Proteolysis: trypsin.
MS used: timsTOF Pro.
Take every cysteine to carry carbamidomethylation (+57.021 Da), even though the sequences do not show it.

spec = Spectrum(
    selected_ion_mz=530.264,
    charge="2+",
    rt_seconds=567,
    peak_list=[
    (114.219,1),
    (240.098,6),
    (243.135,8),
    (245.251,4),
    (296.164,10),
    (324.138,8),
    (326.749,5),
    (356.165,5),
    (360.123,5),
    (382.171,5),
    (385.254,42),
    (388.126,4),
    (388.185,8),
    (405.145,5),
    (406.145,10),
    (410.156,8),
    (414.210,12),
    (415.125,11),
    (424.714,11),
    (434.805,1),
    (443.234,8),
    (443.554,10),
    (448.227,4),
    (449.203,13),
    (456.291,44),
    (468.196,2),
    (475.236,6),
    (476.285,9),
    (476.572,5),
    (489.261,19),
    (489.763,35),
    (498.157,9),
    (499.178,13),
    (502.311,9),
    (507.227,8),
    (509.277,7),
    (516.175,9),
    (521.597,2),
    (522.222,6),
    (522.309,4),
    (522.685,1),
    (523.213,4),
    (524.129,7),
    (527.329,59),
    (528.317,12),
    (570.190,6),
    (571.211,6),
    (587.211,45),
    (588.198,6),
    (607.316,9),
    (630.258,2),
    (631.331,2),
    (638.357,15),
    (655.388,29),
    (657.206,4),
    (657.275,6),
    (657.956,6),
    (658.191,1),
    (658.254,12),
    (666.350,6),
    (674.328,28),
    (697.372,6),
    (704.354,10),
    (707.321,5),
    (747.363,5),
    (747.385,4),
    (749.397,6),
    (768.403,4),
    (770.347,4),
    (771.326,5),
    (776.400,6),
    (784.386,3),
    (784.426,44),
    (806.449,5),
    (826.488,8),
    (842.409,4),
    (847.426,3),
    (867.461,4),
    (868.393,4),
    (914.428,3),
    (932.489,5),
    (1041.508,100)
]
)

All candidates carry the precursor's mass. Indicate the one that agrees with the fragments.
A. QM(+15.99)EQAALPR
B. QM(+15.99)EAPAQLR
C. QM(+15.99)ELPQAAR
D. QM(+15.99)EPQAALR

A = QM(+15.99)EQAALPR. Matches (b and y ions) = 6 for A, 3 for B, 3 for C and 4 for D.

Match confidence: 99%
Matched peaks: y5 at 527.329; b5-NH3 at 587.211; y7 at 784.426; y4 at 456.291; y3 at 385.254; y6 at 655.388; y6-NH3 at 638.357; b6-NH3 at 658.254; b4-NH3 at 516.175; b3 at 405.145; b7-NH3 at 771.326; b7-H2O at 770.347; y8-CH4SO at 867.461